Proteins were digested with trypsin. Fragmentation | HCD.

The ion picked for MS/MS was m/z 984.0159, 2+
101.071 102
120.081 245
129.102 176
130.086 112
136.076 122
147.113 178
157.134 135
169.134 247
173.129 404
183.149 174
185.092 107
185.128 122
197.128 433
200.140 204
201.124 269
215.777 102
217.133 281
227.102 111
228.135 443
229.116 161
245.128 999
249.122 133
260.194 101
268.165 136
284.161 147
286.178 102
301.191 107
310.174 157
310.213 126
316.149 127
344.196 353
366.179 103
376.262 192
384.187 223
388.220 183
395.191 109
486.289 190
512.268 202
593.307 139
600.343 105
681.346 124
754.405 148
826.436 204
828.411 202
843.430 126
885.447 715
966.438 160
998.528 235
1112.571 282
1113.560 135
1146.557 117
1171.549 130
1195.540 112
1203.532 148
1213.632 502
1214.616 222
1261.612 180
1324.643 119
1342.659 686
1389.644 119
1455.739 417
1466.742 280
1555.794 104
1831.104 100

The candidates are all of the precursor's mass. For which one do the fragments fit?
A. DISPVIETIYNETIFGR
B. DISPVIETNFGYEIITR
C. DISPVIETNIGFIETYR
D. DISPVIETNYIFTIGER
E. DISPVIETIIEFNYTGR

Pick C, DISPVIETNIGFIETYR.

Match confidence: 99%
Ions assigned: {"y5": 681.35, "y6": 828.41, "y7": 885.45, "y8": 998.53, "y9": 1112.57, "y10": 1213.63, "y11": 1342.66, "y12": 1455.74, "y14 2+": 826.44, "b2": 229.12, "b3": 316.15, "b5": 512.27, "b7": 754.41, "y11-H2O": 1324.64, "b4-H2O": 395.19, "a2": 201.12, "internal-SPV": 284.16, "internal-PVI": 310.21, "F immonium": 120.08, "Y immonium": 136.08}